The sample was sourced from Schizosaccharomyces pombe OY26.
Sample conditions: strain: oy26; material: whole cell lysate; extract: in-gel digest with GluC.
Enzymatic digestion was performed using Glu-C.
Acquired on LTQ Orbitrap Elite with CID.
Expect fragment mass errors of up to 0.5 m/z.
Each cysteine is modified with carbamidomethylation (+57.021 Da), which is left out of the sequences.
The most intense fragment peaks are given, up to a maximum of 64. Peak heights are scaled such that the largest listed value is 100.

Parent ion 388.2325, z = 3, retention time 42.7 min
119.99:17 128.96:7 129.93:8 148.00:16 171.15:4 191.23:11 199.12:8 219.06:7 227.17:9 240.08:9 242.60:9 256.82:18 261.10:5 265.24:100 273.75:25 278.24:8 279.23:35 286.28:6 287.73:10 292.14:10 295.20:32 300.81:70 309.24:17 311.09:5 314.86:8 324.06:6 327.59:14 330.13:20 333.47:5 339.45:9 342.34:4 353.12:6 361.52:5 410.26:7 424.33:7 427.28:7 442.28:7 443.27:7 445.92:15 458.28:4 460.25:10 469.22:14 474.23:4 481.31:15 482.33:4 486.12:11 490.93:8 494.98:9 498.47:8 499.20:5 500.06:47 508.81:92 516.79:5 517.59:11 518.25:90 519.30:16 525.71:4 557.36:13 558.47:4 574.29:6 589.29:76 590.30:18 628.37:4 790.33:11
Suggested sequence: KKVAFAEKLE (almost certain)
Mods: none | Matched intensity: 39% | Cleavages seen: 5 of 9 | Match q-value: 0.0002 | Protein: FK506-binding protein 39 kDa (fkbp39, O74191) | Species: Schizosaccharomyces pombe | Order taken from the database: K1-A4, E7-K8
Ions assigned: immonium F = 119.99, y1-H2O = 129.93, y1 = 148.00, b2-NH3 = 240.08, y2 = 261.10, b5++ = 287.73, y5++ = 295.20, b4-NH3 = 410.26, b4 = 427.28, b9++ = 508.81, y4 = 518.25, y4 iso1 = 519.30, b5 = 574.29, y5 = 589.29, y5 iso1 = 590.30